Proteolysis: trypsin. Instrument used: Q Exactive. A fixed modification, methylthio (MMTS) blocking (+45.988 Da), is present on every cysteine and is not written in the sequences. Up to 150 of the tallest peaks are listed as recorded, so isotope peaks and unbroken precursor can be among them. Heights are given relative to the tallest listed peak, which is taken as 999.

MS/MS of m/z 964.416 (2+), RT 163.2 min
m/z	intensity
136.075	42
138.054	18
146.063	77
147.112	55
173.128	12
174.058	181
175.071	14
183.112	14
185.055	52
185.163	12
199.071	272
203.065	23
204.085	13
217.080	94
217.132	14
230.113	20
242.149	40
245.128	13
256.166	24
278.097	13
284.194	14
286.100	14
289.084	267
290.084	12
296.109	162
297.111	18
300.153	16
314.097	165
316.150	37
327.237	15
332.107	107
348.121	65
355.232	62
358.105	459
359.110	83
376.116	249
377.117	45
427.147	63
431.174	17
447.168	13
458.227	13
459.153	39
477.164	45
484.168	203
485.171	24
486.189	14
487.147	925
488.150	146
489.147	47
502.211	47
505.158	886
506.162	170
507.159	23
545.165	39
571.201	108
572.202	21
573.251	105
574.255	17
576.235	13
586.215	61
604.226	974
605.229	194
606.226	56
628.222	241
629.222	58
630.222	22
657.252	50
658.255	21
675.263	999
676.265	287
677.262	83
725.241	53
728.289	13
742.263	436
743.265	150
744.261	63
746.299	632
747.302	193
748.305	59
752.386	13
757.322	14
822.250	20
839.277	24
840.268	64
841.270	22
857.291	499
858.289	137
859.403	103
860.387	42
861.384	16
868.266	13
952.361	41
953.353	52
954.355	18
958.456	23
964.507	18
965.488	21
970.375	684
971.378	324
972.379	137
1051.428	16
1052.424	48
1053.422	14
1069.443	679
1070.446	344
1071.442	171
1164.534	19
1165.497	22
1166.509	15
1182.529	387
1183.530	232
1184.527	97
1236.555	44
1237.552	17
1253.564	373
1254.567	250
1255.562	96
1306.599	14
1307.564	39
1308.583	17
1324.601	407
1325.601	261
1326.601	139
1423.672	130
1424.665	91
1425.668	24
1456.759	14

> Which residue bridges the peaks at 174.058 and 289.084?
The two peaks differ by 115.026; this matches aspartate (D), residue mass 115.027.

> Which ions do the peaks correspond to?
147.11: y(1) +K | 296.11: y(2) +C | 427.15: y(3) +M | 484.17: y(4) +G | 571.20: y(5) +S | 628.22: y(6) +G | 742.26: y(7) +N | 857.29: y(8) +D | 970.38: y(9) +I | 1069.44: y(10) +V | 1182.53: y(11) +L | 1253.56: y(12) +A | 1324.60: y(13) +A | 1423.67: y(14) +V | 174.06: b(1) +(ac)-M | 289.08: b(2) +D | 376.12: b(3) +S | 505.16: b(4) +E | 604.23: b(5) +V | 675.26: b(6) +A | 746.30: b(7) +A | 958.46: b(9) +LV | 278.10: y(2)-H2O | 725.24: y(7)-NH3 | 839.28: y(8)-H2O | 840.27: y(8)-NH3 | 952.36: y(9)-H2O | 953.35: y(9)-NH3 | 1051.43: y(10)-H2O | 1052.42: y(10)-NH3 | 1165.50: y(11)-NH3 | 1306.60: y(13)-H2O | 1307.56: y(13)-NH3 | 358.11: b(3)-H2O | 487.15: b(4)-H2O | 586.22: b(5)-H2O | 657.25: b(6)-H2O | 728.29: b(7)-H2O | 146.06: a(1) | 348.12: a(3) | 477.16: a(4) | 576.24: a(5) | 175.07: int. DS-CO | 185.06: int. DS-H2O | 199.07: int. SE-H2O | 203.07: int. DS | 217.08: int. SE | 242.15: int. VAA | 256.17: int. AAL | 284.19: int. ALV | 300.15: int. EVA | 314.10: int. DSE-H2O | 316.15: int. SEV | 332.11: int. DSE | 355.23: int. VAAL | 431.17: int. DSEV | 290.08: b(2) iso1 | 297.11: y(2) iso1 | 359.11: b(3)-H2O iso1 | 377.12: b(3) iso1 | 485.17: y(4) iso1 | 488.15: b(4)-H2O iso1 | 506.16: b(4) iso1 | 572.20: y(5) iso1 | 605.23: b(5) iso1 | 606.23: b(5) iso2 | 629.22: y(6) iso1 | 630.22: y(6) iso2 | 658.26: b(6)-H2O iso1 | 676.27: b(6) iso1 | 677.26: b(6) iso2 | 743.27: y(7) iso1 | 747.30: b(7) iso1 | 748.31: b(7) iso2 | 841.27: y(8)-NH3 iso1 | 858.29: y(8) iso1 | 954.36: y(9)-NH3 iso1 | 971.38: y(9) iso1 | 972.38: y(9) iso2 | 1053.42: y(10)-NH3 iso1 | 1070.45: y(10) iso1 | 1071.44: y(10) iso2 | 1166.51: y(11)-NH3 iso1 | 1183.53: y(11) iso1 | 1184.53: y(11) iso2 | 1254.57: y(12) iso1 | 1255.56: y(12) iso2 | 1325.60: y(13) iso1 | 1326.60: y(13) iso2 | 1424.67: y(14) iso1 | 1425.67: y(14) iso2

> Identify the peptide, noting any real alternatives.
(ac)-MDSEVAALVIDNGSGMCK (0.99)

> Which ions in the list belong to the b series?
b1, b2, b3, b4, b5, b6, b7 and b9.